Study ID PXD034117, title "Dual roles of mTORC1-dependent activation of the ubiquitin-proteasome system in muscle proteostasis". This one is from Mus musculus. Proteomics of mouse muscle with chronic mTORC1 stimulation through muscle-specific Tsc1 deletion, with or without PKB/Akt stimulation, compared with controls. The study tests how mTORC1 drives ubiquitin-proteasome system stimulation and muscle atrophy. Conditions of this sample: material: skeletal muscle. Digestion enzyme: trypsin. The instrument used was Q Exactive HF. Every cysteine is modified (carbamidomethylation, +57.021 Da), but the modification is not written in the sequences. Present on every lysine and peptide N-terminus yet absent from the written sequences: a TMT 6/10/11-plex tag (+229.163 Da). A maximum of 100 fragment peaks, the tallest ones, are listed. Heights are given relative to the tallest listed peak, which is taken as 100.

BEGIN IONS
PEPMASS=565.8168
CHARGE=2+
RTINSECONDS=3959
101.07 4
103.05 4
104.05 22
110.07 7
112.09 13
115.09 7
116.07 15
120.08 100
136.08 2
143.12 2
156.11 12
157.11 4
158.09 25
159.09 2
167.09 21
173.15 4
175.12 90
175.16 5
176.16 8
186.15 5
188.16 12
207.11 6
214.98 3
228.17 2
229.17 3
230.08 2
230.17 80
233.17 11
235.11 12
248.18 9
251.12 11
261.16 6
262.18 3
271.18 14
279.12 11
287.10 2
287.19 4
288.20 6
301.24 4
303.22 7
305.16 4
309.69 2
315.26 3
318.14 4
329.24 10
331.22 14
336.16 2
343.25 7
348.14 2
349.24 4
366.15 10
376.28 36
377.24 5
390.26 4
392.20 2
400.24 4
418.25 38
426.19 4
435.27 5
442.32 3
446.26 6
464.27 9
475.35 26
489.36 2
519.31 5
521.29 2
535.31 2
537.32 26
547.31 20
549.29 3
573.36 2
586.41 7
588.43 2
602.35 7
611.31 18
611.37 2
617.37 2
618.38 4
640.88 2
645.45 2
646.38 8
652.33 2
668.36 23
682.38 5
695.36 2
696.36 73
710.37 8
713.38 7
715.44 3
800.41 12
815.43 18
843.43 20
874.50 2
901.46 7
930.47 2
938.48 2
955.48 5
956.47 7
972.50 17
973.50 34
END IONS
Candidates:
  TSFMFLR, probability 0.95
Explained intensity: 62%; Bonds covered: 5 of 6; Residues the ladder does not order: F3-M4
Assignments: 104.05 [immonium M]; 112.09 [immonium R-NH3]; 120.08 [immonium F]; 157.11 [y1-H2O]; 158.09 [y1-NH3]; 175.12 [y1]; 207.11 [internal-SF-CO]; 230.17 [tag ion]; 233.17 [internal-FL-CO]; 235.11 [internal-SF]; 251.12 [internal-FM-CO]; 261.16 [internal-FL]; 271.18 [y2-NH3]; 279.12 [internal-FM]; 288.20 [y2]; 303.22 [a1]; 331.22 [b1]; 348.14 [internal-SFM-H2O]; 366.15 [internal-SFM]; 390.26 [a2]; 392.20 [y6-NH3++]; 400.24 [b2-H2O]; 418.25 [b2]; 426.19 [internal-FMF]; 435.27 [y3]; 537.32 [a3]; 547.31 [b3-H2O]; 549.29 [y4-NH3]; 668.36 [a4]; 696.36 [b4]; 713.38 [y5]; 800.41 [y6]; 815.43 [a5]; 843.43 [b5]
Apparently also in the isolation window: FSM[+15.9949]VIDNGIVK, charge 3, m/z 566.33; its peaks: 376.28 [y1]; 464.27 [b2]; 475.35 [y2]; 588.43 [y3]; 611.31 [b3]; 645.45 [y4]; 710.37 [b4]